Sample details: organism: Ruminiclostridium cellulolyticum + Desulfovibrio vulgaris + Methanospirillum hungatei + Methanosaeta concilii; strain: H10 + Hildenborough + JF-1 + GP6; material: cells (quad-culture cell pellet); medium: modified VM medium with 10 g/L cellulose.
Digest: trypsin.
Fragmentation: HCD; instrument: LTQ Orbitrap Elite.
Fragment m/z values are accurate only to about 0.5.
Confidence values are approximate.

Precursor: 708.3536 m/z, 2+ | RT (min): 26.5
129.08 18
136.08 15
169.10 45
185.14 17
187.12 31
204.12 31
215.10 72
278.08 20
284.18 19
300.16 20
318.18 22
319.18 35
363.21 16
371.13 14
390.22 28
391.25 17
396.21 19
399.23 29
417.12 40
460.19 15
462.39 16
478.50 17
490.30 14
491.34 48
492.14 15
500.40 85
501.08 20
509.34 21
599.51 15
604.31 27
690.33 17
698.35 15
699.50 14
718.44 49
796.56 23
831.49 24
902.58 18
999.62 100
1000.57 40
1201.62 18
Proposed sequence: VDSDPALNITADGK
Assignment confidence: very strong
Mods: none
Molecular formula: C59H98N16O24
Intensity explained: 65%
Cleavages seen: 10 of 13
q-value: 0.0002
Annotated peaks: 129.08 (y1-H2O), 187.12 (a2), 204.12 (y2), 215.10 (b2), 284.18 (b3-H2O), 319.18 (y3), 390.22 (y4), 399.23 (b4-H2O), 417.12 (b4), 491.34 (y5), 500.40 (y10 2+), 604.31 (y6), 698.35 (b7), 718.44 (y7), 831.49 (y8), 902.58 (y9), 999.62 (y10), 1000.57 (y10 isotope), 1201.62 (y12)